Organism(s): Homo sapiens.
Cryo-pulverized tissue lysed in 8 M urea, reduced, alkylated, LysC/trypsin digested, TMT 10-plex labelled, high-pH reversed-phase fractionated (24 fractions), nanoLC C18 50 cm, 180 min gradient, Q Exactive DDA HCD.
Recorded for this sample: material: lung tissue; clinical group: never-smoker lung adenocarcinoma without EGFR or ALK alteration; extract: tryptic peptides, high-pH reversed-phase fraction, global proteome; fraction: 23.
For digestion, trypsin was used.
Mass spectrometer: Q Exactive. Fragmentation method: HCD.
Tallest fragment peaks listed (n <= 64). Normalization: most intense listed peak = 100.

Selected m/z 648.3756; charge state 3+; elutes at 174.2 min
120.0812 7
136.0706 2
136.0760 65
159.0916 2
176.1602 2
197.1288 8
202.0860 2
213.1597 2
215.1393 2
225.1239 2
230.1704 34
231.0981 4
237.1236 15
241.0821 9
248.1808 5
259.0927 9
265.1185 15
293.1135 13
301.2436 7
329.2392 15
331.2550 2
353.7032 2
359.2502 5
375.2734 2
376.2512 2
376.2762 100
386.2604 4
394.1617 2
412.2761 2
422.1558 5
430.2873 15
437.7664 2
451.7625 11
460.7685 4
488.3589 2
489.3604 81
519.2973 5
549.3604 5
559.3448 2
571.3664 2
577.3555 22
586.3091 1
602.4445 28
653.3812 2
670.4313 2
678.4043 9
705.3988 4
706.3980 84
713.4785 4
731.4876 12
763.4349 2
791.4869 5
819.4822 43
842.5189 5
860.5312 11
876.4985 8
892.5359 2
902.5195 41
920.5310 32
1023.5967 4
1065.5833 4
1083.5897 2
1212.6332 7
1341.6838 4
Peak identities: 376.2762 y(1) | 489.3604 y(2) | 602.4445 y(3) | 731.4876 y(4) | 860.5312 y(5) | 1023.5967 y(6) | 329.2392 b(1) | 430.2873 b(2) | 577.3555 b(3) | 706.3980 b(4) | 819.4822 b(5) | 920.5310 b(6) | 1083.5897 b(7) | 1212.6332 b(8) | 1341.6838 b(9) | 359.2502 y(1)-NH3 | 713.4785 y(4)-H2O | 842.5189 y(5)-H2O | 412.2761 b(2)-H2O | 559.3448 b(3)-H2O | 902.5195 b(6)-H2O | 1065.5833 b(7)-H2O | 301.2436 a(1) | 549.3604 a(3) | 678.4043 a(4) | 791.4869 a(5) | 892.5359 a(6) | 197.1288 internal-LT-H2O | 215.1393 internal-LT | 231.0981 internal-EE-CO | 237.1236 internal-TY-CO | 241.0821 internal-EE-H2O | 259.0927 internal-EE | 265.1185 internal-TY | 293.1135 internal-YE | 394.1617 internal-TYE | 422.1558 internal-YEE | 120.0812 imm(F) | 136.0760 imm(Y) | 230.1704 intact tag
Likeliest peptide: (tmt)-VTFELTYEELLK(tmt) (secure)
Mods: a TMT 6/10/11-plex tag on the N-terminus and a TMT 6/10/11-plex tag on K12 | Formula: C86[13C]8H149N15[15N]2O26 | Calculated monoisotopic mass: 1942.1069 Da | Backbone bonds with an ion: 11 of 11 | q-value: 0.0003 | Neutral mass: 1942.105 Da | Residues the ladder does not order: none